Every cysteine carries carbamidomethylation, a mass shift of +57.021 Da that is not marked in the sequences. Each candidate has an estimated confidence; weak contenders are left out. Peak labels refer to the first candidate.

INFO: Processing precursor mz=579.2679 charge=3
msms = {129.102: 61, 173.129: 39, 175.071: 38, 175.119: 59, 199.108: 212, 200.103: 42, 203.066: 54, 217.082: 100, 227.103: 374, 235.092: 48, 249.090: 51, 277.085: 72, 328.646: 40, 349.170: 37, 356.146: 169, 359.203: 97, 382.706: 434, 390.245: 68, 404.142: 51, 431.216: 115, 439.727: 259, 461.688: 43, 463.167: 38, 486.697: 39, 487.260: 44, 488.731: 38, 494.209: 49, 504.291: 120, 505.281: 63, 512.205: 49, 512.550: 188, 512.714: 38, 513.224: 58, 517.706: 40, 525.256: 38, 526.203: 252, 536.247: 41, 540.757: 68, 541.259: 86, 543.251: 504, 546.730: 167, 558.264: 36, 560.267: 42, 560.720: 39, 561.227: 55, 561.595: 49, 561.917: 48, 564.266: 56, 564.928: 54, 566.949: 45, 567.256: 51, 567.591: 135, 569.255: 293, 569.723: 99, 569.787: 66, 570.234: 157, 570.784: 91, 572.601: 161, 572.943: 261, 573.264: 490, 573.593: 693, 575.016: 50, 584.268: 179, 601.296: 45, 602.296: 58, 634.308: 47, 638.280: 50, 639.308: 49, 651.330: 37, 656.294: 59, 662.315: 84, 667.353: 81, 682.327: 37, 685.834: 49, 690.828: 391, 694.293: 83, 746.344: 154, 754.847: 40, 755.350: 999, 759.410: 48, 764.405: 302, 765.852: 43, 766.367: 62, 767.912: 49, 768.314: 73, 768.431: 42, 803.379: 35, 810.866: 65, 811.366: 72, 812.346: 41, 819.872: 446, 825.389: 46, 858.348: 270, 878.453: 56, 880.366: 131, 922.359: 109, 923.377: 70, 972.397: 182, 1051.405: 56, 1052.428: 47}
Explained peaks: 175.119 y1 | 390.245 y3 | 504.291 y4 | 667.353 y5 | 764.405 y6 | 382.706 y6^2+ | 878.453 y7 | 439.727 y7^2+ | 540.757 y9^2+ | 584.268 y10^2+ | 662.315 y12^2+ | 690.828 y13^2+ | 755.350 y14^2+ | 819.872 y15^2+ | 227.103 b2 | 356.146 b3 | 569.255 b6 | 656.294 b7 | 858.348 b9 | 972.397 b10 | 487.260 y4-NH3 | 431.216 y7-NH3^2+ | 488.731 y8-NH3^2+ | 746.344 y14-H2O^2+ | 810.866 y15-H2O^2+ | 811.366 y15-NH3^2+ | 638.280 b7-H2O | 199.108 a2 | 541.259 a6 | 573.264 precursor-H2O^3+ | 573.593 precursor-NH3^3+ | 175.071 internal-SS | 203.066 internal-SD | 404.142 internal-SSDN
Candidates, best first:
- PEEGGVSSDNPYNSKR, probability 99%

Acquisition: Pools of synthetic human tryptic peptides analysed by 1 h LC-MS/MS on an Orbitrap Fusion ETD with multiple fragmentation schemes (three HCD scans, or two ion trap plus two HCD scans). Sample conditions: run type: standard. Fragmentation by HCD. Origin: chemical peptide synthesis.